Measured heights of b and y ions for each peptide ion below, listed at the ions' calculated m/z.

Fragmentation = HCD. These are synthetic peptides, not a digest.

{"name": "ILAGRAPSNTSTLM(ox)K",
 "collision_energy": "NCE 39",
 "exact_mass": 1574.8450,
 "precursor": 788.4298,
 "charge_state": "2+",
 "ions": [[147.113,99,"y_1+"],[227.175,100,"b_2+"],[294.148,81,"y_2+"],[298.213,8,"b_3+"],[407.232,18,"y_3+"],[491.277,19,"b_10++"],[511.335,57,"b_5+"],[582.372,27,"b_6+"],[766.457,11,"b_8+"],[880.500,45,"b_9+"],[981.548,31,"b_10+"],[1068.580,21,"b_11+"],[1169.627,49,"b_12+"],[1282.711,17,"b_13+"]]}

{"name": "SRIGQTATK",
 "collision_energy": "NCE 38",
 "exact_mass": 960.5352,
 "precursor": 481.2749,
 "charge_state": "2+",
 "ions": [[147.113,100,"y_1+"],[244.140,17,"b_2+"],[248.160,60,"y_2+"],[319.198,8,"y_3+"],[322.180,17,"b_6++"],[414.246,16,"b_4+"],[420.245,10,"y_4+"],[542.305,62,"b_5+"],[605.325,11,"y_6+"],[643.352,70,"b_6+"],[714.389,74,"b_7+"],[815.437,12,"b_8+"]]}

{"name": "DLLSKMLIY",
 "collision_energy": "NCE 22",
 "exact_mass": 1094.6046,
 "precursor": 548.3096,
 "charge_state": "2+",
 "ions": [[182.081,100,"y_1+"],[229.118,50,"b_2+"],[295.165,18,"y_2+"],[342.202,17,"b_3+"],[401.231,5,"b_7++"],[429.234,4,"b_4+"],[434.254,10,"y_7++"],[457.773,8,"b_8++"],[557.329,1,"b_5+"],[667.385,5,"y_5+"],[688.370,4,"b_6+"],[754.417,37,"y_6+"],[801.454,38,"b_7+"],[867.501,44,"y_7+"],[914.538,61,"b_8+"]]}

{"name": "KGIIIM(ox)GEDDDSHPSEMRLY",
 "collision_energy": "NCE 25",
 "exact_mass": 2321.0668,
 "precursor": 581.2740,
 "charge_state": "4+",
 "ions": [[182.081,49,"y_1+"],[263.192,2,"b_5++"],[295.165,3,"y_2+"],[299.208,7,"b_3+"],[336.709,37,"b_6++"],[365.220,4,"b_7++"],[412.292,41,"b_4+"],[429.741,2,"b_8++"],[448.221,8,"y_7++"],[525.376,100,"b_5+"],[550.895,3,"y_14+++"],[560.266,15,"y_9++"],[582.307,3,"y_4+"],[599.907,20,"y_15+++"],[617.780,9,"y_10++"],[637.601,10,"y_16+++"],[672.411,14,"b_6+"],[675.293,20,"y_11++"],[729.433,10,"b_7+"],[732.807,78,"y_12++"],[797.328,9,"y_13++"],[825.839,97,"y_14++"],[895.434,18,"y_7+"],[899.356,19,"y_15++"],[1032.493,3,"y_8+"]]}

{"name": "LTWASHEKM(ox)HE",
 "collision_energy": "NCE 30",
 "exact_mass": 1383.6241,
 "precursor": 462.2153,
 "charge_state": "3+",
 "ions": [[148.060,29,"y_1+"],[215.139,24,"b_2+"],[285.119,18,"y_2+"],[345.150,4,"y_5++"],[413.679,9,"y_6++"],[432.155,8,"y_3+"],[457.195,27,"y_7++"],[492.714,48,"y_8++"],[560.250,8,"y_4+"],[585.753,100,"y_9++"],[636.277,69,"y_10++"],[689.292,10,"y_5+"],[696.346,4,"b_6+"],[826.351,7,"y_6+"],[913.383,11,"y_7+"],[984.420,10,"y_8+"]]}

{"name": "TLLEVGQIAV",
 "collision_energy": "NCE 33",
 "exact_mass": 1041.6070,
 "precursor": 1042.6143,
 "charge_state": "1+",
 "ions": [[189.123,6,"y_2+"],[215.139,83,"b_2+"],[328.223,66,"b_3+"],[457.266,100,"b_4+"],[556.334,37,"b_5+"],[613.356,13,"b_6+"],[741.414,24,"b_7+"],[854.498,10,"b_8+"]]}

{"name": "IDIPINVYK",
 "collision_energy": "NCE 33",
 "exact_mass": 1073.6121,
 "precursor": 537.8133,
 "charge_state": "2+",
 "ions": [[147.113,6,"y_1+"],[229.118,41,"b_2+"],[310.176,10,"y_2+"],[342.202,2,"b_3+"],[367.216,21,"y_6++"],[409.245,5,"y_3+"],[423.758,3,"y_7++"],[523.287,16,"y_4+"],[636.372,9,"y_5+"],[733.424,100,"y_6+"],[846.508,15,"y_7+"],[961.535,15,"y_8+"]]}

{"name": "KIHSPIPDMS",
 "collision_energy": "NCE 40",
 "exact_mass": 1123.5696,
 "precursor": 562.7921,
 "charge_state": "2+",
 "ions": [[106.050,37,"y_1+"],[237.090,82,"y_2+"],[242.186,13,"b_2+"],[282.169,32,"b_5++"],[338.711,41,"b_6++"],[352.117,12,"y_3+"],[379.245,71,"b_3+"],[387.237,6,"b_7++"],[444.751,18,"b_8++"],[449.170,100,"y_4+"],[466.277,83,"b_4+"],[563.330,28,"b_5+"],[676.414,88,"b_6+"],[888.494,61,"b_8+"]]}

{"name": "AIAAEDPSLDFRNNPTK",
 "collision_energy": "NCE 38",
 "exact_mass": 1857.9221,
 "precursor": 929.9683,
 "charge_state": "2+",
 "ions": [[147.113,7,"y_1+"],[185.128,70,"b_2+"],[248.160,6,"y_2+"],[256.166,73,"b_3+"],[327.203,15,"b_4+"],[345.213,19,"y_3+"],[456.245,1,"b_5+"],[459.256,3,"y_4+"],[571.272,1,"b_6+"],[573.299,5,"y_5+"],[596.309,4,"y_10++"],[644.836,39,"y_11++"],[702.349,4,"y_12++"],[729.400,5,"y_6+"],[802.389,3,"y_14++"],[837.908,3,"y_15++"],[876.469,75,"y_7+"],[991.496,19,"y_8+"],[1104.580,9,"y_9+"],[1191.612,12,"y_10+"],[1288.664,100,"y_11+"],[1403.691,11,"y_12+"],[1514.723,3,"b_14+"],[1532.734,5,"y_13+"],[1603.771,3,"y_14+"],[1674.808,3,"y_15+"]]}

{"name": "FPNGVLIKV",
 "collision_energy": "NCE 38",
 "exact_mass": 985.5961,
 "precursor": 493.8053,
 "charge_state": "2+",
 "ions": [[118.086,26,"y_1+"],[245.128,19,"b_2+"],[246.181,100,"y_2+"],[359.265,19,"y_3+"],[416.193,11,"b_4+"],[420.271,12,"y_8++"],[472.349,15,"y_4+"],[515.261,16,"b_5+"],[628.345,19,"b_6+"],[628.439,12,"y_6+"],[742.482,24,"y_7+"],[839.535,10,"y_8+"]]}

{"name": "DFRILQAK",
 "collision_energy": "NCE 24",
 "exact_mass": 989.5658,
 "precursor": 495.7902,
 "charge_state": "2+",
 "ions": [[147.113,8,"y_1+"],[218.150,8,"y_2+"],[346.208,2,"y_3+"],[387.219,2,"b_6++"],[419.204,2,"b_3+"],[438.277,100,"y_7++"],[459.293,1,"y_4+"],[532.288,1,"b_4+"],[572.377,2,"y_5+"],[645.372,5,"b_5+"],[773.430,9,"b_6+"],[844.468,10,"b_7+"]]}

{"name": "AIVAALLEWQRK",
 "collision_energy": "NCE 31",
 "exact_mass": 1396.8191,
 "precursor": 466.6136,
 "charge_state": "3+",
 "ions": [[147.113,15,"y_1+"],[185.128,69,"b_2+"],[284.197,8,"b_3+"],[303.214,9,"y_2+"],[309.180,4,"y_4++"],[355.234,13,"b_4+"],[373.701,4,"y_5++"],[426.271,8,"b_5+"],[430.243,20,"y_6++"],[431.272,13,"y_3+"],[486.785,29,"y_7++"],[522.303,71,"y_8++"],[539.355,3,"b_6+"],[557.822,100,"y_9++"],[607.356,95,"y_10++"],[617.352,41,"y_4+"],[746.394,60,"y_5+"],[859.478,57,"y_6+"],[972.562,18,"y_7+"],[1043.600,15,"y_8+"],[1114.637,13,"y_9+"]]}

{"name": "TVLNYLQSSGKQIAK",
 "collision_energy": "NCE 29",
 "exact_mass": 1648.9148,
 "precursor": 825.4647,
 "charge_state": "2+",
 "ions": [[147.113,18,"y_1+"],[201.123,60,"b_2+"],[218.150,30,"y_2+"],[314.207,16,"b_3+"],[331.234,15,"y_3+"],[428.250,18,"b_4+"],[459.293,12,"y_4+"],[530.311,5,"y_10++"],[587.388,2,"y_5+"],[591.314,26,"b_5+"],[596.322,1,"b_11++"],[611.843,13,"y_11++"],[644.409,14,"y_6+"],[660.351,8,"b_12++"],[668.865,41,"y_12++"],[704.398,7,"b_6+"],[716.893,10,"b_13++"],[725.407,100,"y_13++"],[731.441,19,"y_7+"],[774.941,5,"y_14++"],[818.473,59,"y_8+"],[832.456,5,"b_7+"],[919.488,1,"b_8+"],[946.532,58,"y_9+"],[1006.520,3,"b_9+"],[1059.616,74,"y_10+"],[1191.637,5,"b_11+"],[1222.679,32,"y_11+"],[1319.695,13,"b_12+"],[1336.722,26,"y_12+"],[1432.779,13,"b_13+"],[1449.806,14,"y_13+"],[1503.817,4,"b_14+"]]}

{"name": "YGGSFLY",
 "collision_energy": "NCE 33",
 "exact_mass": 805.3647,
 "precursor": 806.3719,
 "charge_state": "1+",
 "ions": [[182.081,19,"y_1+"],[221.092,57,"b_2+"],[278.114,92,"b_3+"],[295.165,79,"y_2+"],[365.146,100,"b_4+"],[512.214,70,"b_5+"],[625.298,27,"b_6+"]]}